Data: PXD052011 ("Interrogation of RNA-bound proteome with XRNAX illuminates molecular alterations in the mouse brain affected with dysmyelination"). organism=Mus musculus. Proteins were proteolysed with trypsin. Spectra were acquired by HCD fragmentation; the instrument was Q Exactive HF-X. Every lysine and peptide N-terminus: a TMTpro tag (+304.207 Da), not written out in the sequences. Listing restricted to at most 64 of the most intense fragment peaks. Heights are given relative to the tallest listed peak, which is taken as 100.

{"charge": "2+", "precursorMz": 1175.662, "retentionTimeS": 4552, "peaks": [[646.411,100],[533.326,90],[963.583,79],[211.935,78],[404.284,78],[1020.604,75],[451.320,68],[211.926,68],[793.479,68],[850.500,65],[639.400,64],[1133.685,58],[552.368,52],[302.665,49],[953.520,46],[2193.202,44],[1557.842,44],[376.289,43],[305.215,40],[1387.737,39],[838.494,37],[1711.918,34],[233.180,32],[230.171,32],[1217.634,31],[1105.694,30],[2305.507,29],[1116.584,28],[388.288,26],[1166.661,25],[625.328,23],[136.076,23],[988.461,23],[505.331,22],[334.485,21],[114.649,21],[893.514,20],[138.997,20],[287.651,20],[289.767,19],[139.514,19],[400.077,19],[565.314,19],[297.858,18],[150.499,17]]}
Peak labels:
m/z 451.32: y1
m/z 552.37: y2
m/z 639.40: y3
m/z 838.49: y5
m/z 953.52: y6
m/z 1116.58: y7
m/z 1217.63: y8
m/z 1387.74: y10
m/z 1557.84: y12
m/z 404.28: b1
m/z 533.33: b2
m/z 646.41: b3
m/z 793.48: b4
m/z 850.50: b5
m/z 963.58: b6
m/z 1020.60: b7
m/z 1133.69: b8
m/z 1711.92: b13
m/z 376.29: a1
m/z 505.33: a2
m/z 1105.69: a8
m/z 1166.66: prec-H2O^2
m/z 136.08: Imm-Y
m/z 305.22: intact tag
Peptide matches:
1) VELFGLGITYDQASTK: high
PTMs: only the fixed ones
Formula: C95[13C]14H174N20[15N]4O32
Calculated mass: 2349.3077 Da
Share of listed intensity explained: 67%
Bonds covered: 14 of 15
Protein: Microtubule-associated protein 2 (Map2, P20357)